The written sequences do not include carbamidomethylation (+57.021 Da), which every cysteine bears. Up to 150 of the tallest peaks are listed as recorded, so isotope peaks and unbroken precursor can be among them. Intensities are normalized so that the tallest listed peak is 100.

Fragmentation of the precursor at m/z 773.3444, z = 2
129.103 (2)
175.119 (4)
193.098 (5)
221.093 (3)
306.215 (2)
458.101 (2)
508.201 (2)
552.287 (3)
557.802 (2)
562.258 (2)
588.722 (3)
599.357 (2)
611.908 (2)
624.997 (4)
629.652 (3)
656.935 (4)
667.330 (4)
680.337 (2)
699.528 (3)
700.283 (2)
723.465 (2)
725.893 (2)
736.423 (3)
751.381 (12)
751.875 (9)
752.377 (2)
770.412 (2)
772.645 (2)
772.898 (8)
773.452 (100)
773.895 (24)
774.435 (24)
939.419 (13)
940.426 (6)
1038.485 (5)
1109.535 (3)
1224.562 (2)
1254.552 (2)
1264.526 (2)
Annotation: [(129.10, "y1-H2O"), (193.10, "a2"), (221.09, "b2"), (508.20, "b5"), (552.29, "y4"), (680.34, "y5"), (939.42, "y8"), (940.43, "y8+i"), (1038.49, "y9"), (1109.54, "y10"), (1224.56, "y11")]
Plausible peptides:
* GYTDAVGSDQYNQK, 99%
Mods: none; Elemental formula: C65H96N18O26; Theoretical neutral mass: 1544.6743 Da; Share of listed intensity explained: 17%; Bond coverage: 7 of 13; Order taken from the database: G1-Y2, G7-D9, Y11-K14

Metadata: The proteins had been digested by trypsin. Mass spectrometer LTQ Orbitrap Elite, fragmentation HCD.